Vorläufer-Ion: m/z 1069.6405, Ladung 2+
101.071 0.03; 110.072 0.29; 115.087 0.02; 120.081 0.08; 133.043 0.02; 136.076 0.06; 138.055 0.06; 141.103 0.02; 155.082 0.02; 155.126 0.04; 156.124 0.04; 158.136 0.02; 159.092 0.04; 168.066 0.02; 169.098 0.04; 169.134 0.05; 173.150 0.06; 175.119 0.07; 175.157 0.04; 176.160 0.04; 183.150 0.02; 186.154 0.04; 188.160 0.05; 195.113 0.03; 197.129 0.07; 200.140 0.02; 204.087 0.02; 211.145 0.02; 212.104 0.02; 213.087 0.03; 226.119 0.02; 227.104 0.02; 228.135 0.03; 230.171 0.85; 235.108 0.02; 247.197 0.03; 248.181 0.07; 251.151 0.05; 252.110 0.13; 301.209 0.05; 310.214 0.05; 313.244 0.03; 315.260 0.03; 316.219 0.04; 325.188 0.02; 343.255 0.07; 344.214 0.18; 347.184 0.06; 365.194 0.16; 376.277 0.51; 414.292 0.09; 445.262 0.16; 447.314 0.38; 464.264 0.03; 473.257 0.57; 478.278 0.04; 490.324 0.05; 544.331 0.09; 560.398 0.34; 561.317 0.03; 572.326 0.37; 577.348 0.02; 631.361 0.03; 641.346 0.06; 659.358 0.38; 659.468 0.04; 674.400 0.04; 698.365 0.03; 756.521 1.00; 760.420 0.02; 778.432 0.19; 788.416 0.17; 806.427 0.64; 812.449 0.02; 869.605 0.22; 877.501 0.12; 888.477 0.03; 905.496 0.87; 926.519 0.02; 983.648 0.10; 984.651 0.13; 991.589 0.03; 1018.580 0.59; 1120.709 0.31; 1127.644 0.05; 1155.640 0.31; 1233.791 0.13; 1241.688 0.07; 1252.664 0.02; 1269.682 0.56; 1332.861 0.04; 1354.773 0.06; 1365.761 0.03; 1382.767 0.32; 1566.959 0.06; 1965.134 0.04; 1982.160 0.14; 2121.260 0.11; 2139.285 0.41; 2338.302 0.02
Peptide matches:
1. [TMT6plex]-NEVSFVIHNLPVLAK[TMT6plex] 0.99
Intensity explained: 83%
Cleavages seen: 14 of 14
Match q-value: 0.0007
Protein: Selenide, water dikinase 1 (SEPHS1, P49903)
Residues: 284-298
Species: Homo sapiens
Annotated peaks:
  110.07 imm H
  120.08 imm F
  169.13 PV-28 internal
  183.15 LP-28 internal
  197.13 PV internal
  200.14 NL-28 internal
  211.15 LP internal
  228.14 NL internal
  230.17 cleaved tag
  235.11 SF internal
  251.15 IH internal
  252.11 HN internal
  310.21 LPV internal
  316.22 a1
  325.19 NLP internal
  344.21 b1
  365.19 IHN internal
  376.28 y1
  445.26 a2
  447.31 y2
  464.26 VIHN internal
  473.26 b2
  478.28 IHNL internal
  544.33 a3
  560.40 y3
  572.33 b3
  631.36 a4
  641.35 b4-18
  659.36 b4
  659.47 y4
  756.52 y5
  778.43 a5
  788.42 b5-18
  806.43 b5
  869.61 y6
  877.50 a6
  888.48 b6-17
  905.50 b6
  983.65 y7
  984.65 y7 M+1
  1018.58 b7
  1120.71 y8
  1127.64 a8
  1155.64 b8
  1233.79 y9
  1241.69 a9
  1252.66 b9-17
  1269.68 b9
  1332.86 y10
  1354.77 a10
  1382.77 b10
  1566.96 y12

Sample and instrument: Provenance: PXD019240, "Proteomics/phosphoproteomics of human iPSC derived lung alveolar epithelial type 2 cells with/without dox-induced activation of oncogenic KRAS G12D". In terms of species, the sample is from Homo sapiens. Sample conditions: strain: iPSC line with NKX2-1 GFP and SFTPC tdTomato reporters; material: iPSC-derived alveolar epithelial type 2 cells; genotype: doxycycline-inducible KRAS G12D in AAVS1; extract: whole proteome; tmt mix: doxycycline vs vehicle. The sample was digested using trypsin. Instrument: Q Exactive HF-X. Fragments with a clear isotope pattern were recalculated as singly charged ions.